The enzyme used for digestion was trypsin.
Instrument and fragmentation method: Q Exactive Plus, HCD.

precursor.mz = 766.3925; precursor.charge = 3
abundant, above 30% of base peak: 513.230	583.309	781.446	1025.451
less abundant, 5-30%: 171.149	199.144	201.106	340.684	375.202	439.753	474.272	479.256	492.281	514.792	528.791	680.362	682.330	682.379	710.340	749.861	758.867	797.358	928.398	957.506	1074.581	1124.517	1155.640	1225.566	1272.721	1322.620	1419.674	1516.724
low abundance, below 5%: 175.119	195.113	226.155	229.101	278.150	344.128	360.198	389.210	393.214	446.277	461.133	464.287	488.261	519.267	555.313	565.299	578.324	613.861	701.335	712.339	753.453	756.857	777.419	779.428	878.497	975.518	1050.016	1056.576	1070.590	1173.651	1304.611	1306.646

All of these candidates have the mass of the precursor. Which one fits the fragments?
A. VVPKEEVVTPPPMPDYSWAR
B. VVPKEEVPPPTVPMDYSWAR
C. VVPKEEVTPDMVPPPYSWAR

The answer is VVPKEEVPPPTVPMDYSWAR, option B.

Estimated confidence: 99%
Assignments:
175.119 → y1
519.267 → y4
682.330 → y5
797.358 → y6
928.398 → y7
1025.451 → y8
513.230 → y8(2+)
1124.517 → y9
1225.566 → y10
1322.620 → y11
1419.674 → y12
710.340 → y12(2+)
1516.724 → y13
758.867 → y13(2+)
1050.016 → y18(2+)
199.144 → b2
682.379 → b6
781.446 → b7
878.497 → b8
439.753 → b8(2+)
1173.651 → b11
1272.721 → b12
1304.611 → y11-H2O
701.335 → y12-H2O(2+)
749.861 → y13-H2O(2+)
1155.640 → b11-H2O
578.324 → b11-H2O(2+)
171.149 → a2
753.453 → a7
195.113 → int PP
201.106 → int PM-CO
226.155 → int PK
229.101 → int PM
344.128 → int PMD
393.214 → int PPPT
492.281 → int PPPTV
583.309 → int PKEEV
680.362 → int PKEEVP